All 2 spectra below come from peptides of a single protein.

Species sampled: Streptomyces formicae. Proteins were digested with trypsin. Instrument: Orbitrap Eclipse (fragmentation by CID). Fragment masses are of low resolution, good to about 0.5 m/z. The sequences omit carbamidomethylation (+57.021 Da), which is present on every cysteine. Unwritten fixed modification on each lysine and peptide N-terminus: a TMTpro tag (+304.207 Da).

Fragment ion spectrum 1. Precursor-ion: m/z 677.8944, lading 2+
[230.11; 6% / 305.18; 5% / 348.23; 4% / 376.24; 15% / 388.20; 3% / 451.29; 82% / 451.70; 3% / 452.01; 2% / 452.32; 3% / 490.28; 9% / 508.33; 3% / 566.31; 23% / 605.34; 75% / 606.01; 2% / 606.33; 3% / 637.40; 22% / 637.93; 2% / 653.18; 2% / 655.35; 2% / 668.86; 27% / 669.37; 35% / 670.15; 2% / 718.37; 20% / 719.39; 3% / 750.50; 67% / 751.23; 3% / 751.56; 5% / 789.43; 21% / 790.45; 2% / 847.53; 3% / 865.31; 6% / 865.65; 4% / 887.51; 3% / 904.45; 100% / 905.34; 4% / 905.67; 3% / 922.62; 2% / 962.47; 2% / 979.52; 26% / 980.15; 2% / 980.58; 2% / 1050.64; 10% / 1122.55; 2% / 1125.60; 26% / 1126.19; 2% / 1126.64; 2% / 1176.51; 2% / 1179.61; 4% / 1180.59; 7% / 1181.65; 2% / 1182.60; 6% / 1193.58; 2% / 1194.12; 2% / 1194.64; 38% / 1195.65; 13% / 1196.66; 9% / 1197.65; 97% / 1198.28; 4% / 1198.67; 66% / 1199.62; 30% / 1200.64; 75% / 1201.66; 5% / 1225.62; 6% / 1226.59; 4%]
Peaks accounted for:
  451.29 y1
  566.31 y2
  637.40 y3
  750.50 y4
  979.52 y6
  376.24 b1
  490.28 b2
  605.34 b3
  718.37 b4
  789.43 b5
  904.45 b6
  847.53 y5-H2O
  962.47 y6-NH3
  887.51 b6-NH3
  348.23 a1
  669.37 parent-H2O++
  719.39 b4 iso1
  790.45 b5 iso1
  905.34 b6 iso1
Call: ANDLADK (almost certain, 99%)

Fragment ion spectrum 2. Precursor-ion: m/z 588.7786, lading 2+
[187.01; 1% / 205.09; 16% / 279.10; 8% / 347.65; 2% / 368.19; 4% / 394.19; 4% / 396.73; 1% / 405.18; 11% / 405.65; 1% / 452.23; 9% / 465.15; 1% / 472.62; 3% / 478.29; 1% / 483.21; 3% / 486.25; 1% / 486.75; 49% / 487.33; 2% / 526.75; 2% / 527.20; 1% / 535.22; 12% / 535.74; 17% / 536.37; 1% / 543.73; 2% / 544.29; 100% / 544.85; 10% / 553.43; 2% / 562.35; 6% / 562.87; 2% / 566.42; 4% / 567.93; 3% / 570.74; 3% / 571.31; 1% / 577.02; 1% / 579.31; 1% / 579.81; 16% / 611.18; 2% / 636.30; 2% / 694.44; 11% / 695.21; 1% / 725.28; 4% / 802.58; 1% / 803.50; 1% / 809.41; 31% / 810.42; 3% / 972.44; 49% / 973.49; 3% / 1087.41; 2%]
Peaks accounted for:
  205.09 y2
  368.19 y3
  483.21 y4
  725.28 y6
  452.23 b1
  566.42 b2
  694.44 b3
  809.41 b4
  972.44 b5
  579.81 parent-H2O++
  810.42 b4 iso1
  973.49 b5 iso1
Call: FNQDYDA (almost certain, 99%)

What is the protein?
CsbD-like domain-containing protein (KY5_3369, A0A291QA62).

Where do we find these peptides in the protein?
ANDLADK (11-17), FNQDYDA (62-68).

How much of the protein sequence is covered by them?
A total of 14 of 68 residues (21%).